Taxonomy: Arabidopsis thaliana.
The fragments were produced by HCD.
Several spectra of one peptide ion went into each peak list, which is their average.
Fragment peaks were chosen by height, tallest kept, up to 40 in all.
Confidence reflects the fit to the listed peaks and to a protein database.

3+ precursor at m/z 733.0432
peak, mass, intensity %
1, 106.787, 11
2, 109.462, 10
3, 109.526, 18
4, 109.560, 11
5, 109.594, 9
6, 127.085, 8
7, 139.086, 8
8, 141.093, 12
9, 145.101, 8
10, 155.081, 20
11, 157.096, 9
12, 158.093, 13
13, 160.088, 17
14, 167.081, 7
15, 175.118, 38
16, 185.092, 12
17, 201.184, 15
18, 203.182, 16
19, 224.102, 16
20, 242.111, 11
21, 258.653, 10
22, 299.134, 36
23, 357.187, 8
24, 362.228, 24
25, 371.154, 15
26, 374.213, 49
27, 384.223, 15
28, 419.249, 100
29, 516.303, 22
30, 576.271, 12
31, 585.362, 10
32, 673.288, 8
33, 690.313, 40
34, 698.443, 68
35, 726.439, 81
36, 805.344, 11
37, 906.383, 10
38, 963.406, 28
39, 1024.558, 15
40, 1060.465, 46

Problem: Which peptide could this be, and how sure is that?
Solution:
1) [+304.2054]-GGPPLPSGGLPGTDNSDQAR (0.99)

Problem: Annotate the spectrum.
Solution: 419.249: b2; 726.439: b5; 698.443: a5; 374.213: y3; 1060.465: y10; 690.313: y6; 175.118: y1; 299.134: int PSGG; 963.406: y9; 362.228: b1; 516.303: b3; 155.081: int GP; 224.102: int PSG-18; 371.154: int PGTD; 1024.558: b9; 158.093: y1-17; 576.271: y5; 185.092: int PS; 805.344: y7; 242.111: int PSG; 906.383: y8; 157.096: int PS-28; 357.187: y3-17; 127.085: int GP-28; 673.288: y6-17; 167.081: int PS-18

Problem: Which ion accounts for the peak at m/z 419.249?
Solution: The annotation at m/z 419.249 is b2, which stands for the first 2 residues (GG), charge 1+.

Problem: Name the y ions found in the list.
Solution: y1, y3, y5, y6, y7, y8, y9 and y10.

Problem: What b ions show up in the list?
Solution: b1, b2, b3, b5 and b9.